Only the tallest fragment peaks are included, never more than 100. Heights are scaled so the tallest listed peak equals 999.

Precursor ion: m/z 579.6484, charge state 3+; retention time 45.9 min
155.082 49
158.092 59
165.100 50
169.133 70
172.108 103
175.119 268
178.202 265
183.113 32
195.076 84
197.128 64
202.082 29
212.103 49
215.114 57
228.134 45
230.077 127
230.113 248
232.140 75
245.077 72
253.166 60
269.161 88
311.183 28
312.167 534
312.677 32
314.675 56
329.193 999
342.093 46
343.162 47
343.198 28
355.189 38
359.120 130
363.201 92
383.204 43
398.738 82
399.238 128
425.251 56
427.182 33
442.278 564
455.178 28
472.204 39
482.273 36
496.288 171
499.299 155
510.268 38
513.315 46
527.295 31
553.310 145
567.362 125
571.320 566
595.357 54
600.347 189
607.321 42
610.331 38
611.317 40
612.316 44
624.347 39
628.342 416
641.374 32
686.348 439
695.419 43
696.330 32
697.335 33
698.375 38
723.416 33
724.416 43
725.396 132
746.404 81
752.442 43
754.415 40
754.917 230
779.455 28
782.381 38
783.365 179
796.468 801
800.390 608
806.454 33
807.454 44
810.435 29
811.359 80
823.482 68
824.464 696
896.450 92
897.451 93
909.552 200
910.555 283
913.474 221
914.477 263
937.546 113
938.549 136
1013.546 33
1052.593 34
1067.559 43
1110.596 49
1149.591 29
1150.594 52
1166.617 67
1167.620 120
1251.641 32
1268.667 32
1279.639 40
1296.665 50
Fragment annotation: 175.119 -> y1, 232.140 -> y2, 329.193 -> y3, 165.100 -> y3++, 442.278 -> y4, 571.320 -> y5, 686.348 -> y6, 800.390 -> y7, 913.474 -> y8, 754.415 -> y13++, 230.113 -> b2, 343.198 -> b3, 499.299 -> b4, 628.342 -> b5, 314.675 -> b5++, 725.396 -> b6, 363.201 -> b6++, 824.464 -> b7, 937.546 -> b8, 1166.617 -> b10, 158.092 -> y1-NH3, 215.114 -> y2-NH3, 311.183 -> y3-H2O, 312.167 -> y3-NH3, 425.251 -> y4-NH3, 553.310 -> y5-H2O, 782.381 -> y7-H2O, 783.365 -> y7-NH3, 896.450 -> y8-NH3, 212.103 -> b2-H2O, 482.273 -> b4-NH3, 610.331 -> b5-H2O, 611.317 -> b5-NH3, 806.454 -> b7-H2O, 1149.591 -> b10-NH3, 600.347 -> a5, 796.468 -> a7, 909.552 -> a8, 155.082 -> internal PG, 169.133 -> internal PV-CO, 197.128 -> internal PV, 202.082 -> internal ND-CO, 228.134 -> internal LN, 230.077 -> internal ND, 245.077 -> internal DE, 343.162 -> internal LND, 359.120 -> internal NDE, 383.204 -> internal REP, 399.238 -> internal LRE, 472.204 -> internal LNDE, 496.288 -> internal LREP, 527.295 -> internal QLRE, 897.451 -> y8-NH3 M+1
ID: TQLREPVLNDELPGR (near certain)
Modified residues: none
Elemental formula: C74H125N23O25
Monoisotopic mass: 1735.9217 Da
Precursor error: +1.0 ppm
Bond coverage: 13 of 14
Protein match: Flavin-containing monooxygenase 1 (Fmo1, P50285)
Protein positions: 277-291
Organism: Mus musculus
Observed mass: 1735.923 Da

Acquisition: The sample comes from Mus musculus. Conditions of this sample: run type: fraction series; material: liver; genotype: Hlcs floxed; time: 24 h fasted; tmt mix: eGFP-injected control and iCre-injected Hlcs liver knockout; fraction: 16. The proteins underwent trypsin digestion. The peptide ions were fragmented by HCD; the mass spectrometer was Orbitrap Fusion Lumos.